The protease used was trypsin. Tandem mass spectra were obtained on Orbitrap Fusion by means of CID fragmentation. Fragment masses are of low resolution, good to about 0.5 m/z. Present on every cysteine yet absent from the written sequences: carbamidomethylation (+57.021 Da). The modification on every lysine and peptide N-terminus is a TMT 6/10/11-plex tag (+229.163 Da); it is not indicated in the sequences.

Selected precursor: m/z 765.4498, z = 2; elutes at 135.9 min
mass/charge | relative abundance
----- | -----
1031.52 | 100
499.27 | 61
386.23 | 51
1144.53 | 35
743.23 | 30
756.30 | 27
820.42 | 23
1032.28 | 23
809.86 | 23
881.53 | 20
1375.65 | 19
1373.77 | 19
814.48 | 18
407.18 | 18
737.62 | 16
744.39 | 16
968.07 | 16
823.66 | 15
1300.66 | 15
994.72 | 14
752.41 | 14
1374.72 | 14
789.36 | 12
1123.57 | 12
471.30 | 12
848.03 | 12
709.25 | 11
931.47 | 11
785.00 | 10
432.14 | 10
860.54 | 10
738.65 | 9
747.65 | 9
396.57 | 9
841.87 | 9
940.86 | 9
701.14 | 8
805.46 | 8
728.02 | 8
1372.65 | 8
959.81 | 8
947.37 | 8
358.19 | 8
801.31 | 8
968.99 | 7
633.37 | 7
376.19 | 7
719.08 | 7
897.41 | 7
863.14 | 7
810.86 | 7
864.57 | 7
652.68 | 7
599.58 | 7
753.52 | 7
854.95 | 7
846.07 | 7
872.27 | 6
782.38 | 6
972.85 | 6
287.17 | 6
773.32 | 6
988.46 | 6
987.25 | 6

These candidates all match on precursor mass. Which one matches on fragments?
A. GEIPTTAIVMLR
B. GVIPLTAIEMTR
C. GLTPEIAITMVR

B, that is, GVIPLTAIEMTR. Matched b and y ions per candidate: 1 for A, 11 for B and 1 for C.

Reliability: 99%
Identified fragments:
  287.17 b1
  358.19 a2
  386.23 b2
  407.18 y3
  471.30 a3
  499.27 b3
  756.30 parent-H2O(2+)
  881.53 b7
  994.72 b8
  1031.52 y9
  1123.57 b9
  1144.53 y10